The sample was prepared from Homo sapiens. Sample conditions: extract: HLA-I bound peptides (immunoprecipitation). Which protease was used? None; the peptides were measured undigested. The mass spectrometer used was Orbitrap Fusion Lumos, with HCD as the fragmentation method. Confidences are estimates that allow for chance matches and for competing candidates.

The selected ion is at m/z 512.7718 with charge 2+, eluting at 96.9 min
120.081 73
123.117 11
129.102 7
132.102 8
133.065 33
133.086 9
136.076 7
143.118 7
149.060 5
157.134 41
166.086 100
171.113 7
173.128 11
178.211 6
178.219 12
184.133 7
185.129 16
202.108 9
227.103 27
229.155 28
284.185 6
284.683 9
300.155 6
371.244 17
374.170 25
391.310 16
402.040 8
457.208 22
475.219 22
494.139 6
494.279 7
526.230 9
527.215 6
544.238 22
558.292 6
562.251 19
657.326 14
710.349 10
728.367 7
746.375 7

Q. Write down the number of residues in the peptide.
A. Residues: 9.

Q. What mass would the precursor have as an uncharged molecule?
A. First m/z − 1.00728, then × 2: 1023.529 Da.

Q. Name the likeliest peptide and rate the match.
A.
- ALPEFTSIF, 98%

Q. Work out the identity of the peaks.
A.
mz,ion
120.081,imm. F
157.134,a2
166.086,y1
185.129,b2
374.170,int. PEF
475.219,int. PEFT
558.292,b5
562.251,int. PEFTS
728.367,b7-18
746.375,b7

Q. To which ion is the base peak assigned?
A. The ion y1 gives the peak at m/z 166.086; it corresponds to the last residue (F), charge 1+.